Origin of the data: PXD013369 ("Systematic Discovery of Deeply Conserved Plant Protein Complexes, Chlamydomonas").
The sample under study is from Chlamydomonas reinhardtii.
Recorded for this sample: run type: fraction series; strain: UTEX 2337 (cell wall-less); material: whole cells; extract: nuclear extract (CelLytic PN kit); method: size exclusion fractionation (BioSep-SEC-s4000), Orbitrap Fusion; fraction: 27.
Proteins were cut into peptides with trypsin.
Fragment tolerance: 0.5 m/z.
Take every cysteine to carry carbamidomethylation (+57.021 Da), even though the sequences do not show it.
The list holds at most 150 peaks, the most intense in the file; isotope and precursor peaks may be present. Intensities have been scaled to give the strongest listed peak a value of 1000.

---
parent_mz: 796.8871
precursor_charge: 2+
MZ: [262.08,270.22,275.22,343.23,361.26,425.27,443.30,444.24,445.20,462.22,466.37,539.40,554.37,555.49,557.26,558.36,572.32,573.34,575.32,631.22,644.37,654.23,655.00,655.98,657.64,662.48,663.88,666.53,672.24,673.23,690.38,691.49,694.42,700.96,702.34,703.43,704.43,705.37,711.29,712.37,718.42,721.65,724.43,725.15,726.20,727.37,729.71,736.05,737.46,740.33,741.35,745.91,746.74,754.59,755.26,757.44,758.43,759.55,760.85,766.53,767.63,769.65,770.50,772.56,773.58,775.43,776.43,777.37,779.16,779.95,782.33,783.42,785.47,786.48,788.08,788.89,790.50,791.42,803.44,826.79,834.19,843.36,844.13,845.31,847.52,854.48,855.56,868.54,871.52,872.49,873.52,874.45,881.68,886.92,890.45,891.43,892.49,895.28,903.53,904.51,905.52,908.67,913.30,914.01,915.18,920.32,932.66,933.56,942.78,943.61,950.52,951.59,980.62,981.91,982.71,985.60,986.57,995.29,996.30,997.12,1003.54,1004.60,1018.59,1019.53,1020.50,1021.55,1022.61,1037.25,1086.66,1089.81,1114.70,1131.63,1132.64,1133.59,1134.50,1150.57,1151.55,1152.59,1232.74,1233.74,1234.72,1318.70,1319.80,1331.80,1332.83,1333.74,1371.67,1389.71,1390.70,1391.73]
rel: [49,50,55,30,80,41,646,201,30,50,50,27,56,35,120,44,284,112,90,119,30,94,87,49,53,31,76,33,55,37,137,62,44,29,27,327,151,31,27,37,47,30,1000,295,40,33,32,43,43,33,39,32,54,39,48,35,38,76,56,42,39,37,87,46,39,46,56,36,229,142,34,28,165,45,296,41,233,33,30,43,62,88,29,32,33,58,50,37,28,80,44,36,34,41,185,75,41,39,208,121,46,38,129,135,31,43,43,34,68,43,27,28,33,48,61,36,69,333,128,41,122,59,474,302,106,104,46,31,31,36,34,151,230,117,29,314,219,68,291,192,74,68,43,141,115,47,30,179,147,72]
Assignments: y3 +AGK (275.22), y5 +PA (443.30), y6 +E (572.32), y7 +M (703.43), y8 +S (790.50), y9 +L (903.53), y10 +D (1018.59), y11 +L (1131.63), y12 +T (1232.74), y13 +V (1331.80), b2 +TC (262.08), b3 +V (361.26), b4 +T (462.22), b5 +L (575.32), b6 +D (690.38), b7 +L (803.44), b8 +S (890.45), b9 +M (1021.55), b10 +E (1150.57), b12 +PA (1318.70), b13 +A (1389.71), y5-H2O (425.27), y6-H2O (554.37), b3-H2O (343.23), b5-H2O (557.26), b7-H2O (785.47), b8-H2O (872.49), b9-H2O (1003.54), b10-H2O (1132.64), b13-H2O (1371.67), a6 (662.48), prec-H2O++ (788.08), b5-H2O 13C (558.36), y6 13C (573.34), b6 13C (691.49), y7 13C (704.43), b7-H2O 13C (786.48), y8 13C (791.42), b8-H2O 13C (873.52), b8 13C (891.43), y9 13C (904.51), b9-H2O 13C (1004.60), y10 13C (1019.53), b9 13C (1022.61), b10-H2O 13C (1133.59), b10 13C (1151.55), y12 13C (1233.74), b12 13C (1319.80), y13 13C (1332.83), b13 13C (1390.70)
Peptide: TCVTLDLSMEPAAGK
Posterior probability: 99%
Molecular formula: C66H113N17O24S2; Calculated mass: 1591.7586 Da; Matched intensity: 52%; Backbone bonds with an ion: 11 of 14; Protein: SRCR domain-containing protein (CHLRE_02g097213v5, A0A2K3E210); Residues: 139-153; Taxon: Chlamydomonas reinhardtii; Neutral mass: 1591.760 Da; Stretches of unproven order: T1-C2, P11-A12, G14-K15